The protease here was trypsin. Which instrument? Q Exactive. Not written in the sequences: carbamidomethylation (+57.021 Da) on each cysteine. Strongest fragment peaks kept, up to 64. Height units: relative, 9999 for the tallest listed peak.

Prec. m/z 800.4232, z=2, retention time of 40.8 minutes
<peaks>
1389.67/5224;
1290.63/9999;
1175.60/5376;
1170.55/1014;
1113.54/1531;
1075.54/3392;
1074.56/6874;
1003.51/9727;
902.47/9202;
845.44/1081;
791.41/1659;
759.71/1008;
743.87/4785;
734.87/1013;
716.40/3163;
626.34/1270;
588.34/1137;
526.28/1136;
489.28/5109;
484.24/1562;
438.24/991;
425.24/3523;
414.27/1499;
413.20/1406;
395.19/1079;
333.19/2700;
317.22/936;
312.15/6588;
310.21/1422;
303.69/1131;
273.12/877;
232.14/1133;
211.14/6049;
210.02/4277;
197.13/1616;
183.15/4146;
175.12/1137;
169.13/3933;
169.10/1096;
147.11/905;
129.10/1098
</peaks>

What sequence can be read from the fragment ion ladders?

Precursor m/z = 800.4232, charge = 2+, neutral mass = 1598.832 Da.

y-ion series, C-terminus onward, starting at 19.018 (water plus a proton):
y1 175.12: +156.10 = R
y2 232.14: +57.02 = G
y3 333.19: +101.05 = T
y ion 489.28: +156.09 = a gap that could be R, or G + V
y ion 588.34: +99.06 = V
y ion 716.40: +128.06 = Q
y ion 845.44: +129.04 = E
y ion 902.47: +57.03 = G
y ion 1003.51: +101.04 = T
y ion 1074.56: +71.05 = A
y ion 1175.60: +101.04 = T
y ion 1290.63: +115.03 = D
Mass difference, last y ion to MH+: 309.21 = an unread stretch

The b series is read from the N-terminus and starts from a proton (1.007):
b2 211.14: +210.13 = a gap that could be L/I + P
b3 310.21: +99.07 = V
b4 425.24: +115.03 = D
b5 526.28: +101.04 = T

From these steps alone: <gap 210.13>VDTATGEQV<gap 156.09>TGR.

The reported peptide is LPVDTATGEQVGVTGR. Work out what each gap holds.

The gap of 210.13 is LP, calculated 210.137.
The gap of 156.09 is GV, calculated 156.090.
Calculated mass 1598.826 Da; observed 1598.832 Da.

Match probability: 99%
Peak assignments:
internal PV-CO 169.13
y1 175.12
a2 183.15
internal PV 197.13
b2 211.14
y2 232.14
b3 310.21
internal PVD 312.15
y3 333.19
b4 425.24
internal PVDTA 484.24
y5 489.28
b5 526.28
y6 588.34
y7 716.40
y15-H2O^2 734.87
y15^2 743.87
precursor-H2O^2 791.41
y8 845.44
y9 902.47
y10 1003.51
y11 1074.56
y12 1175.60
y13 1290.63
y14 1389.67